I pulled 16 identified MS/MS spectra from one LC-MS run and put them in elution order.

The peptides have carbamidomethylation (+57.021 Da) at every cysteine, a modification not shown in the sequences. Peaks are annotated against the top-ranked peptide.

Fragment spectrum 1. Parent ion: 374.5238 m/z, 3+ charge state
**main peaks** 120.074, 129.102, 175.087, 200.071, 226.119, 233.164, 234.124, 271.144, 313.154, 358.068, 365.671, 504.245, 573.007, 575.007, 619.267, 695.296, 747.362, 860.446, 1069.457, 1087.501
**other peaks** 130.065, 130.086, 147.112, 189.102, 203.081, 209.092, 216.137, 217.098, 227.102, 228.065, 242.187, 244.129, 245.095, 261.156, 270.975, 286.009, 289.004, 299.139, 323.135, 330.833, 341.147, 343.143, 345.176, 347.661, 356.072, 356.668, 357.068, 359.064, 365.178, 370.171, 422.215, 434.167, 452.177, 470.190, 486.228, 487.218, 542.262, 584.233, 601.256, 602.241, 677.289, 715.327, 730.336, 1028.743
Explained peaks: 147.112 (y1 +K) | 261.156 (y2 +N) | 504.245 (y4 +EN) | 619.267 (y5 +D) | 860.446 (y7 +IK) | 747.362 (b6) | 129.102 (y1-H2O) | 130.086 (y1-NH3) | 244.129 (y2-NH3) | 486.228 (y4-H2O) | 487.218 (y4-NH3) | 601.256 (y5-H2O) | 602.241 (y5-NH3) | 422.215 (y7-NH3 2+) | 245.095 (b2-NH3) | 730.336 (b6-NH3) | 365.178 (b6-H2O 2+) | 365.671 (b6-NH3 2+) | 234.124 (a2)
Proposed sequence: NFIKDENNK (confidence 0.99)
Modifications: none; Order not shown by the fragments: N1-F2, I3-K4

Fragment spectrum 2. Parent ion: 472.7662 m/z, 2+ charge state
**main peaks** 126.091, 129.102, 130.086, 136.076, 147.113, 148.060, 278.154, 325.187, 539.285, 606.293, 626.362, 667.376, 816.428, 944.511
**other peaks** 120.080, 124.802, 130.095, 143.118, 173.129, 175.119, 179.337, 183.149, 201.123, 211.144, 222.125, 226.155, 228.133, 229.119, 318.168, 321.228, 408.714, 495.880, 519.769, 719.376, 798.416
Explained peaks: 147.113 (y1 +K) | 278.154 (y2 +M) | 606.293 (y5 +NVD) | 719.376 (y6 +L) | 816.428 (y7 +P) | 408.714 (y7 2+) | 226.155 (b2 +KP) | 667.376 (b6) | 798.416 (b7 +M) | 129.102 (y1-H2O) | 130.086 (y1-NH3) | 321.228 (b3-H2O) | 325.187 (b6-H2O 2+) | 183.149 (int. PL-CO) | 211.144 (int. PL) | 228.133 (int. LN) | 539.285 (int. PLNVD)
Proposed sequence: KPLNVDMK (confidence 0.99)
Modifications: none; Order not shown by the fragments: N4-D6

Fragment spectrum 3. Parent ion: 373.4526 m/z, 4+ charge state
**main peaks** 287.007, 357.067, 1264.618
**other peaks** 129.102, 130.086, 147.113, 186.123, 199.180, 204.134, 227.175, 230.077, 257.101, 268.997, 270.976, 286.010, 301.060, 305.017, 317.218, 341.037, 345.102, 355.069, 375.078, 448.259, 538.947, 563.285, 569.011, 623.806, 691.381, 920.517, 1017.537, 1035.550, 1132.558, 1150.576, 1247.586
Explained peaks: 147.113 (y1 +K) | 204.134 (y2 +G) | 317.218 (y3 +L) | 448.259 (y4 +M) | 563.285 (y5 +D) | 691.381 (y6 +K) | 920.517 (y8 +TK) | 1035.550 (y9 +D) | 1150.576 (y10 +D) | 1264.618 (y11 +N) | 227.175 (b2 +LI) | 129.102 (y1-H2O) | 130.086 (y1-NH3) | 186.123 (y2-H2O) | 1017.537 (y9-H2O) | 1132.558 (y10-H2O) | 1247.586 (y11-NH3) | 623.806 (y11-H2O 2+) | 199.180 (a2) | 345.102 (int. NDD)
Proposed sequence: LINDDTKKDMLGK (confidence 0.99)
Modifications: none; Order not shown by the fragments: T6-K7

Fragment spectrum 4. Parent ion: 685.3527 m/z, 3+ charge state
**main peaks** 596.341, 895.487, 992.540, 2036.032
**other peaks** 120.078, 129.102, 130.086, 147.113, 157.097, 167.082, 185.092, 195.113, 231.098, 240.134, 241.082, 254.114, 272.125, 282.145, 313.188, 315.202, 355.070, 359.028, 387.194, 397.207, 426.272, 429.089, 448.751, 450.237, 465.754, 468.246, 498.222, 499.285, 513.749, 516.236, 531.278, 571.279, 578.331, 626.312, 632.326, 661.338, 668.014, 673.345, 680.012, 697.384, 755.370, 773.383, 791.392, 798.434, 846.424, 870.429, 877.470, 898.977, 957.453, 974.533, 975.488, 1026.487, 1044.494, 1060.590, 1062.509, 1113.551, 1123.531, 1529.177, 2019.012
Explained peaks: 147.113 (y1 +K) | 315.202 (y3 +PA) | 499.285 (y5 +PS) | 596.341 (y6 +P) | 697.384 (y7 +T) | 798.434 (y8 +T) | 895.487 (y9 +P) | 992.540 (y10 +P) | 632.326 (y13 2+ +PSS) | 387.194 (b3 +EEK) | 516.236 (b4 +E) | 791.392 (b6 +KF) | 975.488 (b8 +PS) | 1062.509 (b9 +S) | 870.429 (b16 2+) | 129.102 (y1-H2O) | 130.086 (y1-NH3) | 578.331 (y6-H2O) | 877.470 (y9-H2O) | 974.533 (y10-H2O) | 531.278 (y11-H2O 2+) | 241.082 (b2-H2O) | 185.092 (b3-H2O 2+) | 498.222 (b4-H2O) | 626.312 (b5-H2O) | 773.383 (b6-H2O) | 957.453 (b8-H2O) | 1044.494 (b9-H2O) | 571.279 (b10-H2O 2+) | 231.098 (a2) | 195.113 (int. PP) | 254.114 (int. PSS-H2O) | 272.125 (int. PSS) | 282.145 (int. SPP) | 397.207 (int. PPTT) | 450.237 (int. PPSPA) | 120.078 (immonium F)
Proposed sequence: EEKEKFPSSPPTTPPSPAK (confidence 0.99)
Modifications: none; Order not shown by the fragments: E1-K3, K5-F6, P7-S8, P15-S16, P17-A18

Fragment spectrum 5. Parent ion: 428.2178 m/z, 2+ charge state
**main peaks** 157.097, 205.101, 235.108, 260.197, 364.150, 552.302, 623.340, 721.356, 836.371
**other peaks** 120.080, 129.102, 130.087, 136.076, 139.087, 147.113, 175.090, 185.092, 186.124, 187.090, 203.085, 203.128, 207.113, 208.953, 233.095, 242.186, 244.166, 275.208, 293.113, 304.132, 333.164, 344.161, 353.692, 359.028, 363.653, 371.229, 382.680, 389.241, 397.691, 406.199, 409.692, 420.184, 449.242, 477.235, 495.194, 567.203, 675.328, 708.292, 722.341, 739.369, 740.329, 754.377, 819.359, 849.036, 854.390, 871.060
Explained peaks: 147.113 (y1 +K) | 260.197 (y2 +I) | 389.241 (y3 +E) | 552.302 (y4 +Y) | 623.340 (y5 +A) | 754.377 (y6 +M) | 233.095 (b2 +TM) | 304.132 (b3 +A) | 129.102 (y1-H2O) | 130.087 (y1-NH3) | 242.186 (y2-H2O) | 371.229 (y3-H2O) | 205.101 (a2) | 175.090 (int. MA-CO) | 203.085 (int. MA) | 207.113 (int. AY-CO) | 235.108 (int. AY) | 293.113 (int. YE) | 364.150 (int. AYE) | 406.199 (int. YEI) | 477.235 (int. AYEI) | 495.194 (int. MAYE) | 136.076 (immonium Y)
Proposed sequence: TMAYEIK (confidence 0.99)
Modifications: none; Order not shown by the fragments: none

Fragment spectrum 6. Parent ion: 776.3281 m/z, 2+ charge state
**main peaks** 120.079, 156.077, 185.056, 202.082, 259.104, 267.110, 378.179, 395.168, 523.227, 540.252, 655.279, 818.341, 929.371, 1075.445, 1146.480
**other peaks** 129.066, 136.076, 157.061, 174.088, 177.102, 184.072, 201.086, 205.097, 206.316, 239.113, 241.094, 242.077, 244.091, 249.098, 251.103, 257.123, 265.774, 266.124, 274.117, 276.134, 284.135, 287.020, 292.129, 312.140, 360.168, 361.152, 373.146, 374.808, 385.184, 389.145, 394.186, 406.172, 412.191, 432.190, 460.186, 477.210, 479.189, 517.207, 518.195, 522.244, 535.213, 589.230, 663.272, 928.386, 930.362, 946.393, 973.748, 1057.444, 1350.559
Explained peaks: 156.077 (y1 +H) | 284.135 (y2 +Q) | 412.191 (y3 +Q) | 540.252 (y4 +Q) | 655.279 (y5 +D) | 818.341 (y6 +Y) | 946.393 (y7 +Q) | 1075.445 (y8 +E) | 1146.480 (y9 +A) | 1350.559 (y11 +GF) | 202.082 (b2 +NS) | 259.104 (b3 +G) | 406.172 (b4 +F) | 477.210 (b5 +A) | 266.124 (y2-H2O) | 267.110 (y2-NH3) | 394.186 (y3-H2O) | 395.168 (y3-NH3) | 522.244 (y4-H2O) | 523.227 (y4-NH3) | 928.386 (y7-H2O) | 929.371 (y7-NH3) | 184.072 (b2-H2O) | 185.056 (b2-NH3) | 241.094 (b3-H2O) | 242.077 (b3-NH3) | 389.145 (b4-NH3) | 460.186 (b5-NH3) | 589.230 (b6-NH3) | 174.088 (a2) | 378.179 (a4) | 177.102 (int. GF-CO) | 201.086 (int. AE) | 205.097 (int. GF) | 244.091 (int. DQ) | 257.123 (int. QQ) | 276.134 (int. GFA) | 292.129 (int. QY) | 385.184 (int. QQQ) | 535.213 (int. QYDQ) | 120.079 (immonium F) | 136.076 (immonium Y)
Proposed sequence: NSGFAEQYDQQQH (confidence 0.99)
Modifications: none; Order not shown by the fragments: N1-S2

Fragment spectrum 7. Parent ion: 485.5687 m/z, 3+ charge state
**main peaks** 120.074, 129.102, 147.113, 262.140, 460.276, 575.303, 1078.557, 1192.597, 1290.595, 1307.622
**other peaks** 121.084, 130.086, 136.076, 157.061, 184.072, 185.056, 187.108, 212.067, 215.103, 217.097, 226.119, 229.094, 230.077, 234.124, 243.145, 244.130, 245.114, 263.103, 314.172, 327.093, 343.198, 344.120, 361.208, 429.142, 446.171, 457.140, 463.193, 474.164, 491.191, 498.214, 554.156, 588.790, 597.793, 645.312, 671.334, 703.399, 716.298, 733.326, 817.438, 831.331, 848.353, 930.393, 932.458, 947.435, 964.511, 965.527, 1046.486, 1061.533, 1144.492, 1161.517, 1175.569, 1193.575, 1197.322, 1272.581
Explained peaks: 147.113 (y1 +K) | 262.140 (y2 +D) | 361.208 (y3 +V) | 460.276 (y4 +V) | 575.303 (y5 +D) | 703.399 (y6 +K) | 1307.622 (y11) | 498.214 (b8 2+) | 129.102 (y1-H2O) | 130.086 (y1-NH3) | 244.130 (y2-H2O) | 245.114 (y2-NH3) | 343.198 (y3-H2O) | 1061.533 (y9-H2O) | 645.312 (y11-H2O 2+) | 234.124 (a2) | 187.108 (int. DV-CO) | 215.103 (int. DV) | 229.094 (int. NN) | 263.103 (int. FD) | 314.172 (int. DVV) | 491.191 (int. NNFD)
Proposed sequence: FNNNFDKDVVDK (confidence 0.99)
Modifications: none; Order not shown by the fragments: N2-D6

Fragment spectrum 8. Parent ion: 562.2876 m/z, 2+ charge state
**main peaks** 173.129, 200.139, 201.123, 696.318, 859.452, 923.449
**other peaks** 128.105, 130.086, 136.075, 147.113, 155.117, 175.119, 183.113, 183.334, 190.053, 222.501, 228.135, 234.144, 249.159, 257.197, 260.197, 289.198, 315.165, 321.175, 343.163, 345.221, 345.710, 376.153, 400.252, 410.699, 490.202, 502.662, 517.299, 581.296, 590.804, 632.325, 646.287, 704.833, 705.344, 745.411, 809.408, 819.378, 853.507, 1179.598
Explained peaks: 147.113 (y1 +K) | 234.144 (y2 +S) | 321.175 (y3 +S) | 581.296 (y5 +M(+15.99)I) | 696.318 (y6 +D) | 809.408 (y7 +I) | 923.449 (y8 +N) | 201.123 (b2 +SI) | 315.165 (b3 +N) | 130.086 (y1-NH3) | 517.299 (y5-CH4SO) | 632.325 (y6-CH4SO) | 745.411 (y7-CH4SO) | 859.452 (y8-CH4SO) | 183.113 (b2-H2O) | 173.129 (a2) | 200.139 (int. IN-CO) | 228.135 (int. IN) | 343.163 (int. NID) | 376.153 (int. IDM(+15.99))
Proposed sequence: SINIDM(+15.99)ISSK (confidence 0.99)
Modifications: oxidation on M6; Order not shown by the fragments: S1-I2, M6-I7

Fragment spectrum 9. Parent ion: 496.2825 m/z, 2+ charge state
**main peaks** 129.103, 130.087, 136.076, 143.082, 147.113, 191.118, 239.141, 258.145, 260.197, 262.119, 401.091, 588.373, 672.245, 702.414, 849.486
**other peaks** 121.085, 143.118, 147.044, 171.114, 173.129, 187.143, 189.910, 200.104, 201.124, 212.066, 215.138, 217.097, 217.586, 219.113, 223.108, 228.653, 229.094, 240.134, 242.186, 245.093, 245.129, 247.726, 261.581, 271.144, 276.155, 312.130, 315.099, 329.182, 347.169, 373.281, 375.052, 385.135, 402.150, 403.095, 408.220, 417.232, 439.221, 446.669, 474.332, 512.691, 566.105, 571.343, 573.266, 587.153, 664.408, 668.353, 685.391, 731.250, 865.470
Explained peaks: 147.113 (y1 +K) | 260.197 (y2 +L) | 373.281 (y3 +L) | 474.332 (y4 +T) | 588.373 (y5 +N) | 702.414 (y6 +N) | 849.486 (y7 +F) | 143.082 (b2 +AA) | 129.103 (y1-H2O) | 130.087 (y1-NH3) | 242.186 (y2-H2O) | 571.343 (y5-NH3) | 685.391 (y6-NH3) | 187.143 (int. TL-CO) | 191.118 (int. AF-CO) | 215.138 (int. TL) | 219.113 (int. AF) | 229.094 (int. NN) | 262.119 (int. FN) | 329.182 (int. NTL)
Proposed sequence: AAFNNTLLK (confidence 0.99)
Modifications: none; Order not shown by the fragments: none

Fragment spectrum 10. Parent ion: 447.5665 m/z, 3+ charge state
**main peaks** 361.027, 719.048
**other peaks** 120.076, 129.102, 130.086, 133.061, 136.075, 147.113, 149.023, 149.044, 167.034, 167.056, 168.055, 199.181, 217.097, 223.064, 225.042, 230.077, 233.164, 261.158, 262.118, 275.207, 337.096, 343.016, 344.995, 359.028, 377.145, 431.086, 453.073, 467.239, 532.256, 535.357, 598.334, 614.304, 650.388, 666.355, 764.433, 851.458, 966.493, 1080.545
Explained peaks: 147.113 (y1 +K) | 275.207 (y2 +K) | 535.357 (y4 +FL) | 650.388 (y5 +D) | 764.433 (y6 +N) | 851.458 (y7 +S) | 966.493 (y8 +D) | 1080.545 (y9 +N) | 614.304 (y10 2+ +F) | 261.158 (b2 +LF) | 129.102 (y1-H2O) | 130.086 (y1-NH3) | 532.256 (y9-NH3 2+) | 233.164 (a2)
Proposed sequence: LFNDSNDFLKK (confidence 0.99)
Modifications: none; Order not shown by the fragments: F8-L9

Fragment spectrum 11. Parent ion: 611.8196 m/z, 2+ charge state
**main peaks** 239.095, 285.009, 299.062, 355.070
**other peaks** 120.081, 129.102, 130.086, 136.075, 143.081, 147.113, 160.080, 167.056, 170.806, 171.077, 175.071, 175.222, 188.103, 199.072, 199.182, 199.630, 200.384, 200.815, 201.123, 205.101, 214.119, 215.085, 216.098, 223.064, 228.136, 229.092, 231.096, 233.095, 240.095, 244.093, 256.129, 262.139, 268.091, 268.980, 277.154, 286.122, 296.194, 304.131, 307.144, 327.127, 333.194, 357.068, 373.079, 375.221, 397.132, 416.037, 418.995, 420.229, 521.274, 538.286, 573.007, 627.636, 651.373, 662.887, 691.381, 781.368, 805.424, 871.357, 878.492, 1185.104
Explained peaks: 147.113 (y1 +K) | 262.139 (y2 +D) | 375.221 (y3 +I) | 538.286 (y4 +Y) | 651.373 (y5 +I) | 878.492 (y7 +NI) | 216.098 (b2 +NT) | 129.102 (y1-H2O) | 130.086 (y1-NH3) | 199.072 (b2-NH3) | 327.127 (b3-H2O) | 188.103 (a2) | 136.075 (immonium Y)
Proposed sequence: NTENIIYIDK (confidence 0.99)
Modifications: none; Order not shown by the fragments: N1-T2, N4-I5
Probable co-eluting peptide: MTAINAVTICK (2+, m/z 611.32): 233.095 (b2) | 304.131 (b3) | 307.144 (y2) | 420.229 (y3) | 521.274 (y4) | 691.381 (y6) | 805.424 (y7)

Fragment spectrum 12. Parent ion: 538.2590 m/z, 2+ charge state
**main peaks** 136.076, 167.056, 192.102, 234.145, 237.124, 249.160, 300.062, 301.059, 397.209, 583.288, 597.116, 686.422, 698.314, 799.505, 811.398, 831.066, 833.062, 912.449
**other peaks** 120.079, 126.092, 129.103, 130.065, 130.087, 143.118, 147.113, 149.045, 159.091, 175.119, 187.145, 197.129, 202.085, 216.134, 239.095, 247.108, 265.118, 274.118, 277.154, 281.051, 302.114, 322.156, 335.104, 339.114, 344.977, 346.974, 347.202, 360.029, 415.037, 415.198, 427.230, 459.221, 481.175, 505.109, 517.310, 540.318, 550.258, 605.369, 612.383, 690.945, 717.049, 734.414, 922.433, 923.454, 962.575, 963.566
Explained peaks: 147.113 (y1 +K) | 234.145 (y2 +S) | 397.209 (y3 +Y) | 583.288 (y4 +W) | 698.314 (y5 +D) | 811.398 (y6 +L) | 912.449 (y7 +T) | 265.118 (b2 +YT) | 129.103 (y1-H2O) | 130.087 (y1-NH3) | 216.134 (y2-H2O) | 247.108 (b2-H2O) | 237.124 (a2) | 415.198 (int. LDW) | 136.076 (immonium Y) | 159.091 (immonium W)
Proposed sequence: YTLDWYSK (confidence 0.99)
Modifications: none; Order not shown by the fragments: none

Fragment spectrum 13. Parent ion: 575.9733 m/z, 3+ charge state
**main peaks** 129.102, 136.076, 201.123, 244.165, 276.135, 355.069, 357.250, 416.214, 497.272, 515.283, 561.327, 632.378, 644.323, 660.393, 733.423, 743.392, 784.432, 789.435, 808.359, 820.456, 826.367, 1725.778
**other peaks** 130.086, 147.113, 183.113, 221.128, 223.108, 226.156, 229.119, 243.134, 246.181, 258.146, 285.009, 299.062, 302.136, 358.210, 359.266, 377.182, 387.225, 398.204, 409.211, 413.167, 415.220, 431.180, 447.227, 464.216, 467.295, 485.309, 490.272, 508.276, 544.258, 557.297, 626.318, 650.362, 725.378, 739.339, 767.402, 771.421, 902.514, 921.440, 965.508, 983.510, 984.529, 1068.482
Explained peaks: 147.113 (y1 +K) | 244.165 (y2 +P) | 357.250 (y3 +L) | 485.309 (y4 +Q) | 632.378 (y5 +F) | 733.423 (y6 +T) | 820.456 (y7 +S) | 983.510 (y8 +Y) | 229.119 (b2 +DI) | 557.297 (b5 +KEA) | 644.323 (b6 +S) | 743.392 (b7 +V) | 129.102 (y1-H2O) | 130.086 (y1-NH3) | 226.156 (y2-H2O) | 467.295 (y4-H2O) | 358.210 (y6-H2O 2+) | 965.508 (y8-H2O) | 626.318 (b6-H2O) | 725.378 (b7-H2O) | 201.123 (a2) | 258.146 (int. KE) | 276.135 (int. FQ) | 377.182 (int. TFQ) | 416.214 (int. KEAS) | 464.216 (int. STFQ) | 136.076 (immonium Y)
Proposed sequence: DIKEASVYSTFQLPK (confidence 0.99)
Modifications: none; Order not shown by the fragments: D1-I2, K3-A5

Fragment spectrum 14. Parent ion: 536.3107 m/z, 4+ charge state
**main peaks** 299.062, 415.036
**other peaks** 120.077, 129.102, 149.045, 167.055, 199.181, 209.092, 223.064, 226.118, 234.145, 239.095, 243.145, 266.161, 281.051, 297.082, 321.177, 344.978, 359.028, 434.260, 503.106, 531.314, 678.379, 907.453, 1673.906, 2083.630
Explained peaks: 234.145 (y2 +SK) | 321.177 (y3 +S) | 434.260 (y4 +L) | 531.314 (y5 +P) | 266.161 (y5 2+) | 678.379 (y6 +F) | 907.453 (y8 +ND) | 1673.906 (y15) | 129.102 (y1-H2O) | 199.181 (a2)
Proposed sequence: LLNKPSLDLLKNDFPLSSK (confidence 0.90)
Modifications: none; Order not shown by the fragments: L1-K4, P5-K11, N12-D13, S18-K19

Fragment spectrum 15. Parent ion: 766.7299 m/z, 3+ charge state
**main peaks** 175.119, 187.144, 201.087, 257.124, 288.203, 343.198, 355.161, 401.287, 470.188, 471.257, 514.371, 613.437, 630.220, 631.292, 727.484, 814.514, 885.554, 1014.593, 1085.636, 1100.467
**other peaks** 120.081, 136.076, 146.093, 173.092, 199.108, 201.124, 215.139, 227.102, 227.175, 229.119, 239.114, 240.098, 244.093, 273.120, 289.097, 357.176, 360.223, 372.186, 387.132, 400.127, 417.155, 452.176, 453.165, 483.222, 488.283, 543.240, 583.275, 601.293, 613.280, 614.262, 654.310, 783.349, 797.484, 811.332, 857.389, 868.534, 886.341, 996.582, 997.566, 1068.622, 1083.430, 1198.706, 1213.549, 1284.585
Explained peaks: 175.119 (y1 +R) | 288.203 (y2 +L) | 401.287 (y3 +L) | 514.371 (y4 +L) | 613.437 (y5 +V) | 727.484 (y6 +N) | 814.514 (y7 +S) | 885.554 (y8 +A) | 1014.593 (y9 +E) | 1085.636 (y10 +A) | 1198.706 (y11 +L) | 215.139 (b2 +TL) | 343.198 (b3 +Q) | 471.257 (b4 +Q) | 631.292 (b5 +C) | 857.389 (b7 +PE) | 1100.467 (b9 +QD) | 1213.549 (b10 +L) | 1284.585 (b11 +A) | 797.484 (y7-NH3) | 868.534 (y8-NH3) | 996.582 (y9-H2O) | 997.566 (y9-NH3) | 613.280 (b5-H2O) | 614.262 (b5-NH3) | 1083.430 (b9-NH3) | 187.144 (a2) | 173.092 (int. AE-CO) | 199.108 (int. PE-CO) | 201.087 (int. AE) | 201.124 (int. DL-CO) | 227.102 (int. PE) | 227.175 (int. LL) | 229.119 (int. DL) | 244.093 (int. QD) | 257.124 (int. QQ) | 273.120 (int. ASN) | 289.097 (int. QC) | 355.161 (int. PEQ) | 357.176 (int. QDL) | 372.186 (int. ASNV) | 387.132 (int. CPE) | 417.155 (int. QQC) | 470.188 (int. PEQD) | 583.275 (int. PEQDL) | 654.310 (int. PEQDLA)
Proposed sequence: TLQQCPEQDLAEASNVLLLR (confidence 0.99)
Modifications: only the fixed ones; Order not shown by the fragments: T1-L2, P6-E7, Q8-D9

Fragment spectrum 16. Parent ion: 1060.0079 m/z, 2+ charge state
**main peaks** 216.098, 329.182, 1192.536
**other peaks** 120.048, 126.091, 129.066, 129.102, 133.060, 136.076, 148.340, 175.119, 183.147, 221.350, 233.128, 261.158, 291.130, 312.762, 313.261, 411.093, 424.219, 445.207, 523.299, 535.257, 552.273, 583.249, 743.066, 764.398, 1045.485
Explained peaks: 261.158 (y2 +NK) | 424.219 (y3 +Y) | 552.273 (y4 +Q) | 1045.485 (y8) | 1192.536 (y9 +F) | 216.098 (b2 +TN) | 329.182 (b3 +I) | 129.102 (y1-H2O) | 535.257 (y4-NH3) | 136.076 (immonium Y)
Proposed sequence: TNILDQEIFTNFMQYNK (confidence 0.90)
Modifications: none; Order not shown by the fragments: T1-N2, L4-I8, T10-M13, N16-K17

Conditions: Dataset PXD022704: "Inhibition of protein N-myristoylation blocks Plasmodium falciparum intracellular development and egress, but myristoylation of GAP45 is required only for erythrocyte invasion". The sample analysed here came from Plasmodium falciparum 3D7. Sample details: strain: 3D7; material: schizont-stage parasites (saponin-lysed infected erythrocytes); treatment: vehicle (DMSO); time: 11 hours labelling, 34 to 45 hours post-invasion; medium: RPMI 1640 with Albumax II; extract: YnMyr-labelled proteins, neutravidin enriched. The peptides result from digestion with trypsin. Mass spectrometer: Q Exactive.